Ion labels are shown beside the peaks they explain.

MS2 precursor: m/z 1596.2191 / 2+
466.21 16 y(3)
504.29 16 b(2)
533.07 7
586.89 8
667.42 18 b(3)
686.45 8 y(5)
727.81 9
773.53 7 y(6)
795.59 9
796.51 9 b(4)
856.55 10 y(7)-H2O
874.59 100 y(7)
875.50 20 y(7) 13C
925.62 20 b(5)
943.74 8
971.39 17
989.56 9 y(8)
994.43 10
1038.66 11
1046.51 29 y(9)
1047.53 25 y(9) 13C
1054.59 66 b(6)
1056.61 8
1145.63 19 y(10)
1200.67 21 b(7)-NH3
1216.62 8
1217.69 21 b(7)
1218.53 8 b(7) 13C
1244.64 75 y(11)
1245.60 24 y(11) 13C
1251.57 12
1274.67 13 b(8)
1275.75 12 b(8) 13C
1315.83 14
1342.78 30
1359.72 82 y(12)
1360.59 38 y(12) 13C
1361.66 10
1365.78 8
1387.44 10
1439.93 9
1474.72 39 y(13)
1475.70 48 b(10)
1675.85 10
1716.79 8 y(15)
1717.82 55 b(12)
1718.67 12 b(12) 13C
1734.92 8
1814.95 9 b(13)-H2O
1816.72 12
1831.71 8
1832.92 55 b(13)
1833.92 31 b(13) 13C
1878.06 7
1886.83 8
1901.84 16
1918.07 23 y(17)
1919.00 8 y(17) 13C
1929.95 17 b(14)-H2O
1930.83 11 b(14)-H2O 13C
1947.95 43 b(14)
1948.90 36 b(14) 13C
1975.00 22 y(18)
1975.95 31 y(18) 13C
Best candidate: [iTRAQ8plex]-QAYEEEYGSNLEDDVVGDTSGYYQR [near certain, 99%]
Mods: an iTRAQ 8-plex tag on the N-terminus | Chemical formula: C130[13C]7H199N34[15N]O53 | Calculated monoisotopic mass: 3190.4158 Da | Intensity explained: 81% | Bond coverage: 18 of 24 | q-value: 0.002 | From protein: Annexin A5 (Anxa5, P14668) | Position in protein: 125-149 | Residues whose order the peaks leave open: Q1-A2, S9-N10, L11-E12, G21-Y22, Y23-R25

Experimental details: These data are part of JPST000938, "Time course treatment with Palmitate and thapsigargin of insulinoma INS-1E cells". Taxon: Rattus rattus. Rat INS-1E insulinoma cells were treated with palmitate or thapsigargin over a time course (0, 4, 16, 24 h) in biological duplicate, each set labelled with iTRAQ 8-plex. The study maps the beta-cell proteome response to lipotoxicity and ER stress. Experimental condition: material: INS-1E insulinoma cells; strain: INS-1E. Protease: trypsin. The mass spectrometer used was LTQ Orbitrap Velos, with CID as the fragmentation method. Fragment masses are of low resolution, good to about 0.5 m/z.